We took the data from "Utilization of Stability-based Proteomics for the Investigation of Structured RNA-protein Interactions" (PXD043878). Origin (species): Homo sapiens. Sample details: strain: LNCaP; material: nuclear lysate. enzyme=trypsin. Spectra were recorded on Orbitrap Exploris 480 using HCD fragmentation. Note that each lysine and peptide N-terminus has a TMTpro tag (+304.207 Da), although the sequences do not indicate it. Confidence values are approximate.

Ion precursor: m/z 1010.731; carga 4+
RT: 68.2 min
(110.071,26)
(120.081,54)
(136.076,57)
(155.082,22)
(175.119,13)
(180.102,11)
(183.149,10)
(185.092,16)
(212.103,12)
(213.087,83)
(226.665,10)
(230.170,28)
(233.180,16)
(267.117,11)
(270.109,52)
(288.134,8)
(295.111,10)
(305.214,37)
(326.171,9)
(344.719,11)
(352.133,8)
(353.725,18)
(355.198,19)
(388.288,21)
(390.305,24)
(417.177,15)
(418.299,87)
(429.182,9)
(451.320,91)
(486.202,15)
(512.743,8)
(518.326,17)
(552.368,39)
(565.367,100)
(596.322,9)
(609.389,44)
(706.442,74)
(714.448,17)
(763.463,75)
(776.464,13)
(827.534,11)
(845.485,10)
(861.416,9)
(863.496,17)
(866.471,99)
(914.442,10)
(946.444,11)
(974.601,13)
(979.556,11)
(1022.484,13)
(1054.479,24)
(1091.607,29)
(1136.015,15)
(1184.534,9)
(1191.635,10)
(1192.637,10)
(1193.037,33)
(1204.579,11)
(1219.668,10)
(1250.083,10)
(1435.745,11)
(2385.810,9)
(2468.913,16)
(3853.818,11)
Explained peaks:
m/z 451.320: y1 +K
m/z 552.368: y2 +T
m/z 609.389: y3 +G
m/z 706.442: y4 +P
m/z 353.725: y4++
m/z 763.463: y5 +G
m/z 866.471: y6 +C
m/z 979.556: y7 +I
m/z 1191.635: y9 +PD
m/z 596.322: y9++
m/z 418.299: b1 +L
m/z 565.367: b2 +F
m/z 776.464: b4 +PN
m/z 863.496: b5 +S
m/z 1091.607: b7 +LD
m/z 1219.668: b8 +Q
m/z 1435.745: b10 +TD
m/z 946.444: b14++
m/z 1054.479: b16++ +SE
m/z 1136.015: b17++ +Y
m/z 1193.037: b18++ +N
m/z 344.719: y4-H2O++
m/z 845.485: b5-H2O
m/z 390.305: a1
m/z 155.082: internal GP
m/z 185.092: internal PD-CO
m/z 212.103: internal PN
m/z 213.087: internal PD
m/z 267.117: internal M(+15.99)F-CO
m/z 270.109: internal GPD
m/z 295.111: internal M(+15.99)F
m/z 326.171: internal PDI
m/z 352.133: internal M(+15.99)FG
m/z 417.177: internal FGPD
m/z 429.182: internal PDIC
m/z 486.202: internal PDICG
m/z 110.071: imm H
m/z 120.081: imm F
m/z 136.076: imm Y
m/z 305.214: cleaved tag
m/z 1192.637: y9 isotope
Best hit: LFPNSLDQTDM(+15.99)HGDSEYNIM(+15.99)FGPDICGPGTK
Confidence: firm
Close rivals: none
Formula: C163[13C]14H269N39[15N]4O58S3 | Intensity explained: 81% | Source protein: Calreticulin (CALR, P27797) | Observed mass: 4038.895 Da